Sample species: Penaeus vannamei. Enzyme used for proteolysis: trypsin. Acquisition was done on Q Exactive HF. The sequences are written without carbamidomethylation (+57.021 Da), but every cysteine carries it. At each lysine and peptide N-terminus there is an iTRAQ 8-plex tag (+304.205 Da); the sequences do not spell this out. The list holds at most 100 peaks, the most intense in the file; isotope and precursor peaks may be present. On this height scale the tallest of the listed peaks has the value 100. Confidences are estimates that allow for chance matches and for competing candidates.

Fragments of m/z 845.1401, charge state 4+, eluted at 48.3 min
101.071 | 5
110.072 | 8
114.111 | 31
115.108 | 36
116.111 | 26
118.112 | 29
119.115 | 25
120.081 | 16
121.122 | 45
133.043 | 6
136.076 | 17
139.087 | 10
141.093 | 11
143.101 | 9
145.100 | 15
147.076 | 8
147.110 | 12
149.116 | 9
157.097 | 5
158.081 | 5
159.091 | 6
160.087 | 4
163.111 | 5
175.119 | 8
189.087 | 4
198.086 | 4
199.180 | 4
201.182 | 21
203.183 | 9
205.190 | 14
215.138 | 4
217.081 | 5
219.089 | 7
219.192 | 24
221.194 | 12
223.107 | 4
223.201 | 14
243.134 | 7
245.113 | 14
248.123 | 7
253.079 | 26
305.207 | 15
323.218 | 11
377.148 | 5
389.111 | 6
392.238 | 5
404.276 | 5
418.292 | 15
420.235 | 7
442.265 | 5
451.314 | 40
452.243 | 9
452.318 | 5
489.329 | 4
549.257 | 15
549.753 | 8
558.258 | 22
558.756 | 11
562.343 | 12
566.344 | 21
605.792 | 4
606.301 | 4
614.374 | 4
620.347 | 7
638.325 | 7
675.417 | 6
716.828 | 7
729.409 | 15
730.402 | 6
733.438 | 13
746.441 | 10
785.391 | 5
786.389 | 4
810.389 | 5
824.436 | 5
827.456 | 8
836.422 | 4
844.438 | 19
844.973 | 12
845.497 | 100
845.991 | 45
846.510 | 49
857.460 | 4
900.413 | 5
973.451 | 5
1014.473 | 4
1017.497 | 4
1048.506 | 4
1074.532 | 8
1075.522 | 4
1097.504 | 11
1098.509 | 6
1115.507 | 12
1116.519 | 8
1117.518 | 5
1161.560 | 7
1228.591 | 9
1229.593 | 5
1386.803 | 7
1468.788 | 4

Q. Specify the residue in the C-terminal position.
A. It is lysine (K).

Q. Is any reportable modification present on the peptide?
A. Yes, as follows: oxidation on M1.

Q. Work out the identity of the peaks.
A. [(451.314, "y1 +K"), (566.344, "y2 +D"), (729.409, "y3 +Y"), (857.460, "y4 +Q"), (1017.497, "y5 +C"), (1074.532, "y6 +G"), (1161.560, "y7 +S"), (452.243, "b1 +M[+15.9949]"), (638.325, "b2 +W"), (785.391, "b3 +F"), (900.413, "b4 +D"), (1014.473, "b5 +N"), (1115.507, "b6 +T"), (1228.591, "b7 +I"), (420.235, "y4-H2O(2+)"), (836.422, "b4-CH4SO"), (1097.504, "b6-H2O"), (442.265, "internal NTII"), (101.071, "immonium Q"), (133.043, "immonium C(cam)"), (136.076, "immonium Y"), (159.091, "immonium W"), (114.111, "reporter ion"), (115.108, "reporter ion"), (116.111, "reporter ion"), (118.112, "reporter ion"), (119.115, "reporter ion"), (121.122, "reporter ion"), (452.318, "y1 isotope"), (786.389, "b3 isotope"), (1098.509, "b6-H2O isotope"), (1116.519, "b6 isotope"), (1117.518, "b6 2nd isotope"), (1229.593, "b7 isotope")]

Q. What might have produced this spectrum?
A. {"M[+15.9949]WFDNTIIEADTSEDQSGCQYDK": "probable"}

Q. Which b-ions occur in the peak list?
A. b1, b2, b3, b4, b5, b6 and b7.

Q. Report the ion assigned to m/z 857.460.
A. mz=857.460; ion=y4; description=the last 4 residues (QYDK), charge 1+

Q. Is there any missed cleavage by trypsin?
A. Zero.